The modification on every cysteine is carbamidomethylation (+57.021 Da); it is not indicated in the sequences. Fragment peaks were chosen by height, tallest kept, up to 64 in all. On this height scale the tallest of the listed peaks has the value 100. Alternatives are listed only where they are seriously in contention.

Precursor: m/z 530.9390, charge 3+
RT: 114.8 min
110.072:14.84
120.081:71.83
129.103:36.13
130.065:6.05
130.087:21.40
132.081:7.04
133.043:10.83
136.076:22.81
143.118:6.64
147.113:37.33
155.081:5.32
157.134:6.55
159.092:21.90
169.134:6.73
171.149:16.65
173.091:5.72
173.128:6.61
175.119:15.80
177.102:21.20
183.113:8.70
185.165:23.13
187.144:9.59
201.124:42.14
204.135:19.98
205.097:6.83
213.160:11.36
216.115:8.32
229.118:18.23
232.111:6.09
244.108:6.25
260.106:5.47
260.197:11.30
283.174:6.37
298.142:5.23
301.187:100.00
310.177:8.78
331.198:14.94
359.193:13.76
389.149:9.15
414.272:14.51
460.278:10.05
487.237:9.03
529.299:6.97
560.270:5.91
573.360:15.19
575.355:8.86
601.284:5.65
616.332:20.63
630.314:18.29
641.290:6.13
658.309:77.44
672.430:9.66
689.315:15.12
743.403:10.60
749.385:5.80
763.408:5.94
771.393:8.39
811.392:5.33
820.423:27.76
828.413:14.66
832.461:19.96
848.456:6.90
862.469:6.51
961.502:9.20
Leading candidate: RLGCNGLGFSDLPGK
Probability: 0.99
Molecular formula: C68H111N21O21S | Mass error: -2.0 ppm | Matched intensity: 56% | Bonds covered: 11 of 14
Ions assigned: 120.081 is imm(F), 129.103 is y1-18, 130.087 is y1-17, 133.043 is imm(C(cam)), 147.113 is y1, 155.081 is internal-PG, 177.102 is internal-GF-28, 204.135 is y2, 205.097 is internal-GF, 283.174 is y3-18, 301.187 is y3, 414.272 is y4, 487.237 is b4, 529.299 is y5, 601.284 is b5, 616.332 is y6, 630.314 is a6, 641.290 is b6-17, 658.309 is b6, 743.403 is a7, 763.408 is y7, 771.393 is b7, 811.392 is b8-17, 820.423 is y8, 828.413 is b8
Likely also present: VECVLAELK, charge 2, m/z 530.79; its peaks: 229.118 is b2, 260.197 is y2, 389.149 is b3, 460.278 is y4, 573.360 is y5, 672.430 is y6, 832.461 is y7, 961.502 is y8

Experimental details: The sample comes from Homo sapiens. Experimental condition: material: cell line; strain: HEYA8. The proteins underwent trypsin digestion. Method used for fragmentation: HCD.